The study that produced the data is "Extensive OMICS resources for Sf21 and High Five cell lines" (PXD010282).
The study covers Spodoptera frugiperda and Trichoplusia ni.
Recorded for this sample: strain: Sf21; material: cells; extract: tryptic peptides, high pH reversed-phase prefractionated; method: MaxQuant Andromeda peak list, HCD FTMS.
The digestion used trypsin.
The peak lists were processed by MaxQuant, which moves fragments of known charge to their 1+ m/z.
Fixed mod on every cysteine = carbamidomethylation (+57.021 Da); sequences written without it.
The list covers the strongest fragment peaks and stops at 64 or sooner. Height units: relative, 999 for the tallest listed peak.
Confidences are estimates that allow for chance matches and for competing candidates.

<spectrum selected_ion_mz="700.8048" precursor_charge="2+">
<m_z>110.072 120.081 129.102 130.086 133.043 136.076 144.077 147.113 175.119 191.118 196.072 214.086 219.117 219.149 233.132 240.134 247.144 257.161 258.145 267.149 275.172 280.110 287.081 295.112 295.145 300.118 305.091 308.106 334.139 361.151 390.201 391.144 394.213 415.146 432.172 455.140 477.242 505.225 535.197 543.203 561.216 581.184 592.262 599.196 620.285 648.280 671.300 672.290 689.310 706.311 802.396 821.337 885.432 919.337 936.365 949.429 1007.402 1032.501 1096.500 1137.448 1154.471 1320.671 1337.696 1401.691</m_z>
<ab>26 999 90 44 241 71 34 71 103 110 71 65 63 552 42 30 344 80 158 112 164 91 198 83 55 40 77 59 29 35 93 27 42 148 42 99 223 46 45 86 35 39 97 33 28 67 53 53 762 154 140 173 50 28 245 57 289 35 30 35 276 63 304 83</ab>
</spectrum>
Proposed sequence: VFFADDNDSTNR, probability 0.99
Modifications: none
Monoisotopic mass: 1399.6004 Da
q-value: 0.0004
Neutral mass: 1399.595 Da
Order not fixed by the main ion series: V1-F2, N7-D8, S9-N11
Ions assigned: 120.081 imm. F | 175.119 y1 | 219.149 a2 | 247.144 b2 | 267.149 internal FF-28 | 295.145 internal FF | 334.139 internal FAD | 394.213 b3 | 477.242 y4 | 706.311 y6 | 821.337 y7 | 919.337 y8-17 | 936.365 y8 | 1007.402 y9 | 1137.448 y10-17 | 1154.471 y10